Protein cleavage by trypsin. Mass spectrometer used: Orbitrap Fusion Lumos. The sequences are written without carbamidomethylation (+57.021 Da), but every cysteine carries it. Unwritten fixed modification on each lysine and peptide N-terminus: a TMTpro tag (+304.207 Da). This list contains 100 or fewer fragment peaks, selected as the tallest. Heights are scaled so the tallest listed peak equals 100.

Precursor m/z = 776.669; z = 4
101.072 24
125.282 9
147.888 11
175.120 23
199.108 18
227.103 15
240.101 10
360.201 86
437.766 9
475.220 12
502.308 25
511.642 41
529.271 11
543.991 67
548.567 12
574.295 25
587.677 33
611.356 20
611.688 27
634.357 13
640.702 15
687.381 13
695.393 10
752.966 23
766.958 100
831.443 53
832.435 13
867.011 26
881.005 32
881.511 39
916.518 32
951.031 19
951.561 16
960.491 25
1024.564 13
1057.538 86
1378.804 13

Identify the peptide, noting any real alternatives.
RKQPPTSEPMASQPEGSLVDGQR (99%)

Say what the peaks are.
101.07 (Q immonium), 175.12 (y1), 199.11 (internal PT), 227.10 (internal EP), 360.20 (y3), 475.22 (y4), 511.64 (b8^3), 529.27 (y10^2), 543.99 (b9^3), 574.30 (y5), 587.68 (b10^3), 611.36 (b11^3), 611.69 (b11^3 13C), 687.38 (y6), 766.96 (b8^2), 831.44 (y8), 881.01 (b10^2), 881.51 (b10^2 13C), 916.52 (b11^2), 951.03 (b12-H2O^2), 960.49 (y9), 1057.54 (y10)

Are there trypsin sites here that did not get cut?
Cleavage was missed after R1 and K2, for a total of 2.

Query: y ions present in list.
y1, y3, y4, y5, y6, y8, y9 and y10.

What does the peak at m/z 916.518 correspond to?
The ion observed at m/z 916.518 is b11^2. It represents the first 11 residues (RKQPPTSEPMA), charge 2+.